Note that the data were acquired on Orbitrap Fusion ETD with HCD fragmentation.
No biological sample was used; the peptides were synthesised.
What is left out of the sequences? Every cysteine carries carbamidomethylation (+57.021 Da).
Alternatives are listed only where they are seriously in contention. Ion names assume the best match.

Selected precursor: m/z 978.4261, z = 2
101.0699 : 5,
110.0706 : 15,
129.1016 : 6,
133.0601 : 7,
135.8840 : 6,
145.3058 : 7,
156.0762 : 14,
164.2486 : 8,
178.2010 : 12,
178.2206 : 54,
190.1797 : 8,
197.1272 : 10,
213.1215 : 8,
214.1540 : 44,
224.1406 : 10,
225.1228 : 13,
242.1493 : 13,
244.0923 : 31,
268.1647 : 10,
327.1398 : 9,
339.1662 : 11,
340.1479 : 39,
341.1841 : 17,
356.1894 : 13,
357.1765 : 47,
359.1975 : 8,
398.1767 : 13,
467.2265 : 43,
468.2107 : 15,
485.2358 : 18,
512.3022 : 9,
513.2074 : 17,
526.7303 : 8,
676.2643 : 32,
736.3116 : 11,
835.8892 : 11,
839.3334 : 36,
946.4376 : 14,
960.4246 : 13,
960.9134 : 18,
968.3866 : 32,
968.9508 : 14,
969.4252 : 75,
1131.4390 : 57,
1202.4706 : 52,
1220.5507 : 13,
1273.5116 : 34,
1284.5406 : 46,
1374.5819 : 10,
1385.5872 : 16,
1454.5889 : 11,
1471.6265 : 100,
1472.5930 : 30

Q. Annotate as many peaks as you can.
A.
y1: 156.0762
y3: 327.1398
y4: 398.1767
y5: 513.2074
y6: 676.2643
y7: 839.3334
y8: 968.3866
y9: 1131.4390
y10: 1202.4706
y11: 1273.5116
y12: 1374.5819
y13: 1471.6265
y13++: 736.3116
b2: 242.1493
b3: 357.1765
b4: 485.2358
y13-NH3: 1454.5889
b2-H2O: 224.1406
b2-NH3: 225.1228
b3-H2O: 339.1662
b3-NH3: 340.1479
b4-H2O: 467.2265
b4-NH3: 468.2107
a1: 101.0699
a2: 214.1540
p-H2O++: 969.4252
internal-DQ: 244.0923
internal-PTAA: 341.1841
H immonium: 110.0706

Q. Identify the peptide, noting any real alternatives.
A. QLDQPTAAYEYYDAGNH
How sure: very high

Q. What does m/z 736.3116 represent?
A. The peak at m/z 736.3116 is y13++: the last 13 residues (PTAAYEYYDAGNH), charge 2+.

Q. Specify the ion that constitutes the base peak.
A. m/z 1471.6265: y13, the last 13 residues (PTAAYEYYDAGNH), charge 1+.

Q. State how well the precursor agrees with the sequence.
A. The deviation from the calculated m/z of 978.4239 is +2.2 ppm.